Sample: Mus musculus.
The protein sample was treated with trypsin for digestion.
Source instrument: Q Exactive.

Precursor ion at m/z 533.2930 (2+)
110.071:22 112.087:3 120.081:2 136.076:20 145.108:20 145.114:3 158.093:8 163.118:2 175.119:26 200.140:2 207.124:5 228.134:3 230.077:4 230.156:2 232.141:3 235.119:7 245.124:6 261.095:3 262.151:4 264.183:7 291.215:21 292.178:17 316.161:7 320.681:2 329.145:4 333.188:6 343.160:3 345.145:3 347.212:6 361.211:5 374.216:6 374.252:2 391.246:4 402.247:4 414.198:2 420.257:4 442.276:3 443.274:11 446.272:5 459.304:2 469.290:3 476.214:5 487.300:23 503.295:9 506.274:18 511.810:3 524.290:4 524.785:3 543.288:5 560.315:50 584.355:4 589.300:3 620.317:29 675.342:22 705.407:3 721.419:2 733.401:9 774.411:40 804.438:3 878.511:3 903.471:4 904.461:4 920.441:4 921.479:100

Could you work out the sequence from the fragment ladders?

The precursor m/z of 533.2930 at charge 2+ translates to a neutral mass of 1064.571 Da.

y ions: C-terminus first, starting mass water plus a proton (19.018):
y1 175.119: +156.101 = R
y2 262.151: +87.032 = S
y3 333.188: +71.037 = A
y4 446.272: +113.084 = L/I
y5 560.315: +114.043 = N
y6 675.342: +115.027 = D
y7 774.411: +99.069 = V
Subtract the last y ion from the whole peptide (MH+): 291.17 = F with the terminal +144.10

The b ladder begins at 1.007 (a proton) and is read from the N-terminus:
b1 292.178: +291.171 = F with the terminal +144.10
b2 391.246: +99.068 = V
b3 506.274: +115.028 = D
b4 620.317: +114.043 = N
b5 733.401: +113.084 = L/I
b6 804.438: +71.037 = A
From: last b ion; to: whole peptide (MH+ - H2O); difference: 243.13 = a gap that could be R + S

The spectrum is assigned to [iTRAQ4plex]-FVDNIASR, calculated mass 1064.574 Da. The ladders do not distinguish L from I.

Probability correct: 0.99
Fragment assignments:
ion	m/z
Imm-R-NH3	112.087
Imm-F	120.081
intact tag	145.108
y1-NH3	158.093
y1	175.119
NI-CO internal	200.140
NI internal	228.134
DN internal	230.077
y2-NH3	245.124
y2	262.151
a1	264.183
b1	292.178
y3-NH3	316.161
VDN internal	329.145
y3	333.188
DNI internal	343.160
b2	391.246
DNIA internal	414.198
y4	446.272
b3	506.274
p-H2O^2	524.290
p-NH3^2	524.785
y5-NH3	543.288
y5	560.315
b4	620.317
y6	675.342
a5	705.407
b5	733.401
y7	774.411
b6	804.438